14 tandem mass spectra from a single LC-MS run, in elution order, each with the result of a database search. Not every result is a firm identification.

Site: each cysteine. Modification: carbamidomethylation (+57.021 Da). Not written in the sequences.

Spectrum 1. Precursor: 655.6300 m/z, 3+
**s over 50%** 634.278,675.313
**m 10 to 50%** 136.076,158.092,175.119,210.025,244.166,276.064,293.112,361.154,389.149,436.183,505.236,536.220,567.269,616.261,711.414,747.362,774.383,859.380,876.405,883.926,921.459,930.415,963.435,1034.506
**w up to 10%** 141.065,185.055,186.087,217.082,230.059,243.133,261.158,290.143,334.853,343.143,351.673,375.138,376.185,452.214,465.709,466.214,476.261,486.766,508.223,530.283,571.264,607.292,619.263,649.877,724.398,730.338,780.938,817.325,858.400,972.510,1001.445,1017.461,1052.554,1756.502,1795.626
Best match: IGHCVYEAASELENTDR via the M+1 peak
Posterior probability: 0.99
Bonds covered: 11 of 16
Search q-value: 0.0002
Interpreted peaks:
634.28  y5
747.36  y6
505.24  y4
963.44  y8
876.41  y7
175.12  y1
136.08  imm(Y)
859.38  b7
930.42  b8
616.26  y5-H2O
567.27  b5
158.09  y1-NH3
293.11  int YE
730.34  b6
1001.45  b9
217.08  int SE
466.21  b8++ 13C
858.40  y7-H2O
465.71  b8++
243.13  int EL
290.14  y2

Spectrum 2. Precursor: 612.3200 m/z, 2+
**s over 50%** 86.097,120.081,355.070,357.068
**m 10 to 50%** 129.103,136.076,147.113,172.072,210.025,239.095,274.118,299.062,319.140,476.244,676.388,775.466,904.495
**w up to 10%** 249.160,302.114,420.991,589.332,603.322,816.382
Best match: NGFEVSTELVK via the M+1 peak
Posterior probability: 0.99
Bonds covered: 4 of 10
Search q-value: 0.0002
Interpreted peaks:
86.10  imm(L/I)
120.08  imm(F)
129.10  y1-H2O
319.14  b3
172.07  b2
147.11  y1
676.39  y6
904.50  y8
302.11  b3-NH3

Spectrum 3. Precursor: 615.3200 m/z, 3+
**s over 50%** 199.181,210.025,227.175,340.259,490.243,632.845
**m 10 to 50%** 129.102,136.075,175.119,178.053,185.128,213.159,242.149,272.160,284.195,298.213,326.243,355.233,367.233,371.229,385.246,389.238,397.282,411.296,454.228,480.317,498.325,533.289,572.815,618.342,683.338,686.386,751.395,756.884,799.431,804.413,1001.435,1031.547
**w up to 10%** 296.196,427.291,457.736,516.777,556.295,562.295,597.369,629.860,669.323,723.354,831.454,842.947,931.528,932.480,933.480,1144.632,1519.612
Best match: GTSPENIIVQWKPMSR via the M+1 peak
Posterior probability: 0.99
Bonds covered: 10 of 15
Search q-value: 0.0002
Interpreted peaks:
490.24  y4
533.29  y13+++
686.39  y11++
799.43  y13++
175.12  y1
572.82  y9++
804.41  y6
1031.55  y8
326.24  int IIV
618.34  y5
454.23  int PENI
933.48  y7 13C
932.48  y7
842.95  y14++
1144.63  y9
457.74  y7-H2O++

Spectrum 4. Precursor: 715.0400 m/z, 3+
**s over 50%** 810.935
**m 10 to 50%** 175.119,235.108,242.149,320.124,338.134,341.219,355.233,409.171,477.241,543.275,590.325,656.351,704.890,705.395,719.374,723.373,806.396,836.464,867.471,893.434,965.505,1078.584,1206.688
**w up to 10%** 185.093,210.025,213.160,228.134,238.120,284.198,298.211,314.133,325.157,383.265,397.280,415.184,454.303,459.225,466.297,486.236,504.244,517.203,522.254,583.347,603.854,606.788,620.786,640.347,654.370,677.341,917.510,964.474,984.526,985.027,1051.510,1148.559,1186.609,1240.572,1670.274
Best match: SSYALPDTTKIEISNSLFR via the M+1 peak
Posterior probability: 0.99
Bonds covered: 12 of 18
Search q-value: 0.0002
Interpreted peaks:
810.94  y14++
965.51  y8
1078.58  y9
320.12  b3-H2O
409.17  b4
338.13  b3
836.46  y7
723.37  y6
867.47  y15++
705.40  y12++ 13C
235.11  int YA
1206.69  y10
175.12  y1
543.28  int PDTTK
704.89  y12++
504.24  b5-H2O
985.03  y17++ 13C
603.85  y10++
415.18  int PDTT
314.13  int PDT
654.37  y11++
984.53  y17++
522.25  b5

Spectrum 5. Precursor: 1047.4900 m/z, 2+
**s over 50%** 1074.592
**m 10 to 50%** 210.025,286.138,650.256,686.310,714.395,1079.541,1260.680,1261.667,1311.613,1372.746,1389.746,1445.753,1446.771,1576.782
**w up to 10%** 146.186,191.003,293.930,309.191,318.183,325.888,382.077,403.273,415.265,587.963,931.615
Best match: SDGQEMGGAWPGQAFSLQVK via the M+1 peak
Posterior probability: 0.55
Interpreted peaks:
1074.59  y10
1576.78  y15
1445.75  y14
1260.68  y11

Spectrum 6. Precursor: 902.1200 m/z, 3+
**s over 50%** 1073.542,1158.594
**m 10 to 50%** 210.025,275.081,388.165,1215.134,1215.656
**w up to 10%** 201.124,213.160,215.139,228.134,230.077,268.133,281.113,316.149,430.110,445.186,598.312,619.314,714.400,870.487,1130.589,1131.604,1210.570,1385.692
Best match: NCIGLPVSVQIATPPYREEMCLR via the M+1 peak
Posterior probability: 0.60
Interpreted peaks:
1073.54  y18++
1158.59  y20++
275.08  b2
1215.13  y21++
388.17  b3
445.19  b4
228.13  int VQ

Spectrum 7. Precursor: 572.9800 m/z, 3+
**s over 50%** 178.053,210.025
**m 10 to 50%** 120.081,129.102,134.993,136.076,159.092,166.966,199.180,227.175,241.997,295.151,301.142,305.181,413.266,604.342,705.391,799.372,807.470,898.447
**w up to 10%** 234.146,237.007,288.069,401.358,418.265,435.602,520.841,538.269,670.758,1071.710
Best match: ADTIHGFGVLTWLSAK via the M+1 peak
Posterior probability: 0.90
Bonds covered: 6 of 15
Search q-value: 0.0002
Interpreted peaks:
705.39  y6
120.08  imm(F)
604.34  y5
159.09  imm(W)
898.45  b9
799.37  b8
305.18  y3
129.10  y1-H2O
418.27  y4

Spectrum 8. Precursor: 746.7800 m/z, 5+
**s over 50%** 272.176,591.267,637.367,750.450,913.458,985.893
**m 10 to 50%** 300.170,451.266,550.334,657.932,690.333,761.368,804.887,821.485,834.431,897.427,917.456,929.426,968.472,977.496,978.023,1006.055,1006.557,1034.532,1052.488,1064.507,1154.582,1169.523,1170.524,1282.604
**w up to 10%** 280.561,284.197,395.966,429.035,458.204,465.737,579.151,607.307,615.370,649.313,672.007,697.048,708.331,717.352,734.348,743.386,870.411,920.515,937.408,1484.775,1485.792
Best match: WLNDQKLECCEELGDLIKPHDVN(deam)TALSVYLR
Posterior probability: 0.65
Close rivals: WLNDQKLECCEELGDLIKPHDVNTALSVYLR via the M+1 peak, probability 0.20
The 1 Da shift has two readings: isotope or deamidation.
Interpreted peaks for the leading candidate:
637.37  y5
750.45  y6
272.18  a2
451.27  y3
821.49  y7
978.02  y17++
550.33  y4
300.17  b2
1170.52  b9-NH3
743.39  y13++
579.15  int ECCE
920.52  y16++

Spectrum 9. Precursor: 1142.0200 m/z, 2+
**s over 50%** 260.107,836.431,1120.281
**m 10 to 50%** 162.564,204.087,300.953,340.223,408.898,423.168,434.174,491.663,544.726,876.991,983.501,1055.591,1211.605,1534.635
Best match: MQYSNANDFDLFSTLTDTAK via the M+1 peak
Posterior probability: 0.75
Close rivals: MQYSN(deam)ANDFDLFSTLTDTAK, probability 0.05; MQYSNAN(deam)DFDLFSTLTDTAK, probability 0.05
The 1 Da shift has two readings: isotope or deamidation.
Interpreted peaks for the leading candidate:
836.43  y8
260.11  b2
423.17  b3
983.50  y9
1211.61  y11

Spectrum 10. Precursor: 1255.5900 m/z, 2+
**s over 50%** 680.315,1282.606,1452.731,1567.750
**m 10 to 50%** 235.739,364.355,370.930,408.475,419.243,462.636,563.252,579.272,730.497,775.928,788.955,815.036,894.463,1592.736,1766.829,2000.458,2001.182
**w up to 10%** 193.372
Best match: SLIDGPCAQDAVSETATLTCLMR via the M+1 peak
Posterior probability: 0.90
Bonds covered: 8 of 22
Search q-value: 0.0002
Interpreted peaks:
1282.61  y11
680.32  y5
1567.75  y14
1452.73  y13
894.46  y7
1766.83  y16
579.27  y4
419.24  y3

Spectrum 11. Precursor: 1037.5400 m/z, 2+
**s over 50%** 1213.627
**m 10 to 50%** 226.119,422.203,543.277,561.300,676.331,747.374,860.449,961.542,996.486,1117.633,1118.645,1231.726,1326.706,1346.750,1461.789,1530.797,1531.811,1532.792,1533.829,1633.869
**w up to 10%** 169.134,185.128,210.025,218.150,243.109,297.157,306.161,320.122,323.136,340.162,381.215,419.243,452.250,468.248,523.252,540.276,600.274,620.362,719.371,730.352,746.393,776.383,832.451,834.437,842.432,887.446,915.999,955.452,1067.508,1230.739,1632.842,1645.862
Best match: LADKDGFIPLEQFFAYAK via the M+1 peak
Posterior probability: 0.90
Bonds covered: 8 of 17
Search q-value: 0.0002
Interpreted peaks:
1213.63  y10
860.45  b8
747.37  b7
1326.71  y11
543.28  b5
1531.81  y13 13C
1530.80  y13
320.12  int DGF
452.25  y4
218.15  y2
381.22  y3
719.37  a7
832.45  a8
842.43  b8-H2O
468.25  int PLEQ
730.35  b7-NH3
185.13  b2
746.39  y6

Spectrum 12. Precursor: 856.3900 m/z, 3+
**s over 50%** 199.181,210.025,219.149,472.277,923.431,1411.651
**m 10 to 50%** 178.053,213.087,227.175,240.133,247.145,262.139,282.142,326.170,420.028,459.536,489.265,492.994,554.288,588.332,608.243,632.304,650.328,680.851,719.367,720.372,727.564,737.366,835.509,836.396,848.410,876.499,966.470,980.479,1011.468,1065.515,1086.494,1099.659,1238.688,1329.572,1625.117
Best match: VSFTNMAQCVVNEYSGFCPLDK via the M+1 peak
Posterior probability: 0.80
Close rivals: VSFTN(deam)MAQCVVNEYSGFCPLDK, probability 0.05
The 1 Da shift has two readings: isotope or deamidation.
Interpreted peaks for the leading candidate:
472.28  y4
923.43  y8
1086.49  y9
836.40  y7
1329.57  y11
632.30  y5
262.14  y2
326.17  int PLD

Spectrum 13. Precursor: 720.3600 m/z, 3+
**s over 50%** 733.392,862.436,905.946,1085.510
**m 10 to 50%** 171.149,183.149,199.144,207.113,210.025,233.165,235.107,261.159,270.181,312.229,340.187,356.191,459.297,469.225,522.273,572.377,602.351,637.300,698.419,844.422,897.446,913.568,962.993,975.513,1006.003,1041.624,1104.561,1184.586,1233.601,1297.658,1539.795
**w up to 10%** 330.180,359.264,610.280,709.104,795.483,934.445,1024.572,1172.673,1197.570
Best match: FSIGDVNQLVGMFIDSCKK via the M+1 peak
Posterior probability: 0.99
Bonds covered: 10 of 18
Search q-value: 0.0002
Interpreted peaks:
1085.51  y9
905.95  y16++
1184.59  y10
207.11  a2
522.27  y4
1297.66  y11
235.11  b2
637.30  y5
897.45  y7
1539.80  y13
356.19  int NQL
1006.00  y18++
270.18  int LVG
330.18  b3-H2O

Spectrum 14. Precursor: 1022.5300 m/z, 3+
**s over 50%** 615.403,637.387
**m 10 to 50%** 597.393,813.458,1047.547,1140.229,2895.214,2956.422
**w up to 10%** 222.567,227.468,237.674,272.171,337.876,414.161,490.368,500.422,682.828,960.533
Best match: VLILGTALGAGSVMCDVASAMSFPTPFVPR via the M+1 peak
Posterior probability: 0.60
Interpreted peaks:
813.46  y7
1047.55  y9
597.39  b6
272.17  y2
960.53  y8

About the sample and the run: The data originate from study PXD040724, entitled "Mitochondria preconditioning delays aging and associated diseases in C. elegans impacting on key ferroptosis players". Sample origin: Caenorhabditis elegans. Recorded for this sample: material: whole worms; extract: tryptic digest of worm lysate. The digest was prepared with trypsin. What were the spectra measured on? Q Exactive.